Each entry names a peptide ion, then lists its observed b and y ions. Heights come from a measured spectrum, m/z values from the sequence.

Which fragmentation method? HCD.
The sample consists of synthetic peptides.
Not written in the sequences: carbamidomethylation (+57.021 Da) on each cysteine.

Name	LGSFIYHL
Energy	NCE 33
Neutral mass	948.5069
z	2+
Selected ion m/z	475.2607
ProductMz|Relative intensity|Annotation
836.430|569|y7
818.420|190|b7
779.409|160|y6
692.377|140|y5
545.308|250|y4
432.224|569|y3
409.713|80|b7++
405.213|100|b4
269.161|999|y2
258.145|60|b3
171.113|300|b2
132.102|340|y1

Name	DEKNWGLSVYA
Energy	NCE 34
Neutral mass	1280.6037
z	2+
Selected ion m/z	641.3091
ProductMz|Relative intensity|Annotation
1037.542|10|y9
1029.500|80|b9
930.432|110|b8
843.400|90|b7
730.315|90|b6
673.294|70|b5
487.215|100|b4
465.719|40|b8++
422.203|20|b7++
373.172|40|b3
365.661|50|b6++
253.118|999|y2
245.077|60|b2

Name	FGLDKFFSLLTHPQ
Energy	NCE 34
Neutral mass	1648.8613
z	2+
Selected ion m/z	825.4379
ProductMz|Relative intensity|Annotation
1406.747|50|b12
1332.695|20|y11
1269.688|20|b11
1217.668|20|y10
1168.640|20|b10
1089.573|140|y9
1055.556|30|b9
942.504|150|y8
855.440|30|b7
795.436|90|y7
751.904|10|y13++
708.372|120|b6
703.877|10|b12++
666.851|10|y11++
609.338|30|y10++
595.320|60|y5
561.303|60|b5
482.236|70|y4
433.208|140|b4
381.188|110|y3
318.181|50|b3
244.129|999|y2
205.097|110|b2
147.076|120|y1

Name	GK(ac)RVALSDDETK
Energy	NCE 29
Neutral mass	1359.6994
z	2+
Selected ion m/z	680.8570
ProductMz|Relative intensity|Annotation
1214.601|410|b11
1113.553|999|b10
984.511|669|b9
878.410|50|y8
869.484|549|b8
807.373|70|y7
694.289|130|y6
667.425|200|b6
607.804|40|b11++
557.280|60|b10++
554.341|60|b5
492.759|150|b9++
492.230|300|y4
377.203|210|y3
248.160|769|y2
228.134|70|b2
147.113|480|y1

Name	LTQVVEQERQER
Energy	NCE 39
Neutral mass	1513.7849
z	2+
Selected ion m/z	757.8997
ProductMz|Relative intensity|Annotation
1340.680|170|b11
1073.533|110|y8
974.465|80|y7
701.358|290|y11++
670.377|50|b6
650.834|230|y10++
588.321|180|y4
586.805|60|y9++
537.270|150|y8++
487.736|50|y7++
442.266|280|b4
432.220|260|y3
423.215|350|y6++
343.198|340|b3
304.162|100|y2
215.139|130|b2
175.119|999|y1

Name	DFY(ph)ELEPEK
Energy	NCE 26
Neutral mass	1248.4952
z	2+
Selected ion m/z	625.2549
ProductMz|Relative intensity|Annotation
987.407|999|y7
877.302|80|b6
748.259|120|b5
744.377|300|y6
635.175|240|b4
615.335|190|y5
567.741|200|y8++
506.132|180|b3
502.251|200|y4
373.208|799|y3
276.155|40|y2
263.103|230|b2
147.113|120|y1

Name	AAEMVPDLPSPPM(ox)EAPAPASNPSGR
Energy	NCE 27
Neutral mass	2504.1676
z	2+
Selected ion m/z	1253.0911
ProductMz|Relative intensity|Annotation
1791.869|48|y18
1720.792|36|b17
1678.785|505|y17
1581.733|36|y16
1552.702|60|b15
1494.701|325|y15
1481.665|12|b14
1397.648|36|y14
1153.560|24|y12
1052.012|96|y21++
1024.517|120|y11
1011.482|96|b10
1002.478|999|y20++
953.480|397|y10
924.450|24|b9
896.438|132|y18++
856.427|24|y9
839.896|289|y17++
827.397|373|b8
785.390|409|y8
747.854|337|y15++
714.313|24|b7
688.337|12|y7
617.300|84|y6
599.286|24|b6
530.268|60|y5
502.233|541|b5
416.225|253|y4
403.165|470|b4
272.124|205|b3
232.140|36|y2
175.119|24|y1
143.081|48|b2

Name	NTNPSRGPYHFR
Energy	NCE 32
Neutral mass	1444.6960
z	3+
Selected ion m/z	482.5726
ProductMz|Relative intensity|Annotation
776.384|50|y6
719.362|10|y5
666.334|140|y11++
622.310|10|y4
615.810|509|y10++
558.789|999|y9++
510.262|50|y8++
466.746|20|y7++
459.246|40|y3
322.187|30|y2
230.127|20|y3++
216.098|120|b2
175.119|70|y1

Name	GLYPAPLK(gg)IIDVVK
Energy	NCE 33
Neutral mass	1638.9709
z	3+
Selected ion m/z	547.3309
ProductMz|Relative intensity|Annotation
1209.757|50|y10
1138.719|210|y9
1041.667|40|y8
928.583|80|y7
735.440|200|y12++
686.445|190|y6
653.908|569|y11++
605.382|170|y10++
573.361|190|y5
569.863|999|y9++
521.337|30|y8++
502.266|10|b5
464.795|50|y7++
460.277|130|y4
431.229|10|b4
345.250|90|y3
334.176|70|b3
246.181|110|y2
171.113|120|b2
147.113|140|y1

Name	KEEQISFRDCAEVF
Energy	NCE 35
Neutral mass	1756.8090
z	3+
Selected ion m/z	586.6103
ProductMz|Relative intensity|Annotation
1493.669|20|b12
796.872|30|b13++
747.338|519|b12++
682.817|190|b11++
647.298|130|b10++
628.330|40|b5
567.283|40|b9++
515.246|60|b4
387.187|20|b3
358.185|20|b6++
265.155|100|y2
258.145|40|b2
166.086|999|y1

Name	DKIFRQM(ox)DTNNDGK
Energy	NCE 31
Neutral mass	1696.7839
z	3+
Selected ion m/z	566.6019
ProductMz|Relative intensity|Annotation
1038.416|20|y9
910.357|10|y8
776.346|30|b13++
763.322|40|y7
747.836|230|b12++
727.838|999|y12++
690.322|60|b11++
671.296|839|y11++
648.295|90|y6
633.301|40|b10++
597.762|80|y10++
576.279|30|b9++
547.247|120|y5
525.755|30|b8++
504.282|20|b4
468.242|20|b7++
433.204|40|y4
357.213|150|b3
330.695|10|b5++
319.161|60|y3
244.129|290|b2
204.134|579|y2
147.113|110|y1

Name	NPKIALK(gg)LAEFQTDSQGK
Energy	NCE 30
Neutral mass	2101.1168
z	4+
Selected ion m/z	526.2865
ProductMz|Relative intensity|Annotation
1039.469|50|y9
879.541|60|b7
763.358|120|y7
733.368|60|y12++
670.390|120|b11++
637.403|240|b6
635.299|999|y6
596.856|130|b10++
534.252|460|y5
532.335|80|b9++
524.319|270|b5
496.816|50|b8++
453.282|150|b4
440.274|200|b7++
419.225|330|y4
340.198|90|b3
332.193|70|y3
318.153|70|y6++
212.103|80|b2
204.134|150|y2
147.113|80|y1